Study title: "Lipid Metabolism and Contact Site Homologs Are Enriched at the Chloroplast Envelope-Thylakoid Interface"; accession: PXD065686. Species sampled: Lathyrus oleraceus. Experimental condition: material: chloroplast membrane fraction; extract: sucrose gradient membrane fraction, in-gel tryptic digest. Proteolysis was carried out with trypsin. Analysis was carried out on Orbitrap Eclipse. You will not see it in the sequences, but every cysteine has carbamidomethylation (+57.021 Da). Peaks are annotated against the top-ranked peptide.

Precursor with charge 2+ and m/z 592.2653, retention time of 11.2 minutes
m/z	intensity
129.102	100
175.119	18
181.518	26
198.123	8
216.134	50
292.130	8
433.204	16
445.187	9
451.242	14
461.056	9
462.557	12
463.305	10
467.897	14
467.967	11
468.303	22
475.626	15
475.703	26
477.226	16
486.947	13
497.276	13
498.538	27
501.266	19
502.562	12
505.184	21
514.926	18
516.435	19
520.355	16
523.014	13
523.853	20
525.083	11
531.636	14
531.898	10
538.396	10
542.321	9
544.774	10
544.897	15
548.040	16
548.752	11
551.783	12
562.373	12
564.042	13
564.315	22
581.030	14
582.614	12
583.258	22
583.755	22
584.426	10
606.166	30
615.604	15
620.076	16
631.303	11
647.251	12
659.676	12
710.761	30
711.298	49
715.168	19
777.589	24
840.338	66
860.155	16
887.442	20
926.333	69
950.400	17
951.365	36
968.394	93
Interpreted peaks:
m/z 175.12: y1 +R
m/z 433.20: y3 +EE
m/z 711.30: y5 +YD
m/z 840.34: y6 +E
m/z 968.39: y7 +Q
m/z 548.75: y8^2 +K
m/z 216.13: b2 +SK
m/z 951.37: y7-NH3
m/z 198.12: b2-H2O
m/z 583.26: parent-H2O^2
m/z 583.76: parent-NH3^2
Putative peptide: SKQEYDEER - 0.99
Mods: none; Theoretical neutral mass: 1182.5153 Da; Precursor error: +0.6 ppm; Source protein: peptidylprolyl isomerase (KIW84_020261, A0A9D5B8B1); Residues: 500-508; Stretches of unproven order: Y5-D6